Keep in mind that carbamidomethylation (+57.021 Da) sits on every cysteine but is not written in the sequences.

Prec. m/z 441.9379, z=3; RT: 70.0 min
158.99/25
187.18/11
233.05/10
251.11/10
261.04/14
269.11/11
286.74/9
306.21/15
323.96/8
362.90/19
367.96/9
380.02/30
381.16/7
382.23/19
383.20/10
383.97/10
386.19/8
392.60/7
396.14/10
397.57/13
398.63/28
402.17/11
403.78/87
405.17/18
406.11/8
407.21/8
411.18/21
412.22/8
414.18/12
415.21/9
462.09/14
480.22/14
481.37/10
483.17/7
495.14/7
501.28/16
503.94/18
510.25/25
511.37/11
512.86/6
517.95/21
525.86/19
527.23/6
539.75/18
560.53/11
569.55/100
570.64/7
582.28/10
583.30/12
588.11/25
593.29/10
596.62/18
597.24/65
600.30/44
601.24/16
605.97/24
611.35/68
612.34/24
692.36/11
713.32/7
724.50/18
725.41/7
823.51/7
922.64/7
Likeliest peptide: DASKVVITKLHL
ID confidence: confident, 99%
Modifications: none
Protein: Large ribosomal subunit protein uL24 (rpl26, P78946)
Protein positions: 99-110
Protein's organism: Schizosaccharomyces pombe
Observed mass: 1322.792 Da
Order not fixed by the main ion series: D1-A2
What each peak is:
y2 269.11
y3 382.23
y4 510.25
y5 611.35
y5++ 306.21
y6 724.50
y6++ 362.90
y7 823.51
y8 922.64
y8++ 462.09
y9++ 525.86
y10++ 569.55
y10+++ 380.02
b2 187.18
b4 402.17
b5 501.28
b6 600.30
b7 713.32
b11++ 597.24
b5-H2O 483.17
b6-H2O 582.28
a2 158.99
y2-H2O or b5++ 251.11
y4 isotope 511.37
b6 isotope 601.24
y5 isotope 612.34
y6 isotope 725.41

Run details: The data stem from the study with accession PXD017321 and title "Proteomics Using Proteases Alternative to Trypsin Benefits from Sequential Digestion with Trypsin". Biological source: Schizosaccharomyces pombe OY26. Conditions of this sample: strain: oy26; material: whole cell lysate; extract: in-gel digest with AspN. Proteins were cut into peptides with Asp-N. Instrument: LTQ Orbitrap Elite (fragmentation by CID). Fragments were measured at unit resolution, so match them within 0.5 m/z.